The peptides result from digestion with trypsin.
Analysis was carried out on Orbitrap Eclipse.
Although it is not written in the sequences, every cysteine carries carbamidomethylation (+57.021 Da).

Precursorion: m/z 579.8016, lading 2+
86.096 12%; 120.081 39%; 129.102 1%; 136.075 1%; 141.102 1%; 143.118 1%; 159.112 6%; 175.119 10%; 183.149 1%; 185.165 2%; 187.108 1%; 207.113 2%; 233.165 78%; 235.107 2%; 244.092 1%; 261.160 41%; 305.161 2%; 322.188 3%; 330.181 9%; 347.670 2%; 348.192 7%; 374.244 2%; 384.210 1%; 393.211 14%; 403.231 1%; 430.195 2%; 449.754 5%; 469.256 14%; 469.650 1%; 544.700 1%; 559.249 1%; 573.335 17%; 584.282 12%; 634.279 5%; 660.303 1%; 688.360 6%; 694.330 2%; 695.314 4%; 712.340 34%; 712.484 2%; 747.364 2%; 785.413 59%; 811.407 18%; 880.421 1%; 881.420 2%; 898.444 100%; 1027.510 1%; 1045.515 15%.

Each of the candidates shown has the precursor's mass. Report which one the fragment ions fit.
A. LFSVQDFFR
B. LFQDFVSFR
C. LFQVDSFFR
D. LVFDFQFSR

A
b and y ions with a match: 10 for A, 5 for B, 6 for C and 2 for D.

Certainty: almost certain, 99%
Fragment ions: y7 (898.444); a2 (233.165); b2 (261.160); Imm-F (120.081); y5 (712.340); y6 (811.407); y8 (1045.515); y3 (469.256); y4 (584.282); Imm-L/I (86.096); y1 (175.119); b3-18 (330.181); b3 (348.192); int SV-28 (159.112); y5-17 (695.314); y2 (322.188); y5-18 (694.330); y7-17 (881.420); int FS (235.107); y2-17 (305.161); int FS-28 (207.113); y5-18^2 (347.670); int SVQD (430.195); int SV (187.108); int QD (244.092)
Further peaks fit a co-eluting peptide: IFLPDGLLDR, charge 2, m/z 579.83; its peaks: b3 (374.244); y3 (403.231); y5 (573.335); y6 (688.360); y7 (785.413)